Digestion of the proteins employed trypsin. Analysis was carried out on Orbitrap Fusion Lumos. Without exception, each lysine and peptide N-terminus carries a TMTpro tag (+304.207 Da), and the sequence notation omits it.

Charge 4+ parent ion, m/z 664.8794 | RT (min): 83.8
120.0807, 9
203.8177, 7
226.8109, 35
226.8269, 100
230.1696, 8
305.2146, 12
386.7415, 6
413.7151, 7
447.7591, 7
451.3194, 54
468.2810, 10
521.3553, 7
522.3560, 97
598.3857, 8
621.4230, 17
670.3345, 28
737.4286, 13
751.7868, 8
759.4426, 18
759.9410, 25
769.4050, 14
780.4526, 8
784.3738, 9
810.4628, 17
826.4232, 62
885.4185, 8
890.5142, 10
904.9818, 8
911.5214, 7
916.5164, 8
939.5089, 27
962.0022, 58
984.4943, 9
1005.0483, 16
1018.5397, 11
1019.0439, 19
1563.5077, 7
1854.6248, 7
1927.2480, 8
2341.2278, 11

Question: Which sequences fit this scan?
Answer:
  YSDVGLVTPLRDGMNLVAK (high)

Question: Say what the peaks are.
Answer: y1 = 451.3194, y2 = 522.3560, y3 = 621.4230, y11(2+) = 759.4426, b1 = 468.2810, b3 = 670.3345, b4 = 769.4050, b5 = 826.4232, b6 = 939.5089, b14(2+) = 904.9818, b15(2+) = 962.0022, b16(2+) = 1018.5397, intact tag = 305.2146, y11(2+)+i = 759.9410, b16(2+)+i = 1019.0439

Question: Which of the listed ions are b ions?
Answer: b1, b3, b4, b5, b6, b14, b15 and b16.